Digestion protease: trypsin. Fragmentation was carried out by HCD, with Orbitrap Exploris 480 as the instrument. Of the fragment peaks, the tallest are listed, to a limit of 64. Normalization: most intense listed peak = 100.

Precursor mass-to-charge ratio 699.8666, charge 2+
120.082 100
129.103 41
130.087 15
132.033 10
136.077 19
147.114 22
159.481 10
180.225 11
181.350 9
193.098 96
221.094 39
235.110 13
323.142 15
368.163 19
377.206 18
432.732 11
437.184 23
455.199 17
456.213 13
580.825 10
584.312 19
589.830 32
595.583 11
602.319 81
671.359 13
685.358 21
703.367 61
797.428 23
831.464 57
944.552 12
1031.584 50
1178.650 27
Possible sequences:
#1 GYFSLKTPQTEK	very high, 99%
Calculated mass: 1397.7191 Da
Mass error: -0.3 ppm
Bond coverage: 9 of 11
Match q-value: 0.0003
Measured neutral mass: 1397.719 Da
Specificity: one end was not made by the enzyme
Order not shown by the fragments: P8-Q9, T10-E11
Labelled peaks: 147.114 [y1], 377.206 [y3], 602.319 [y5], 703.367 [y6], 831.464 [y7], 944.552 [y8], 1031.584 [y9], 1178.650 [y10], 589.830 [y10^2+], 671.359 [y11^2+], 221.094 [b2], 368.163 [b3], 455.199 [b4], 797.428 [b7], 129.103 [y1-18], 130.087 [y1-17], 584.312 [y5-18], 685.358 [y6-18], 580.825 [y10-18^2+], 437.184 [b4-18], 193.098 [a2], 235.110 [int(FS)], 456.213 [int(PQTE)], 120.082 [imm(F)], 136.077 [imm(Y)]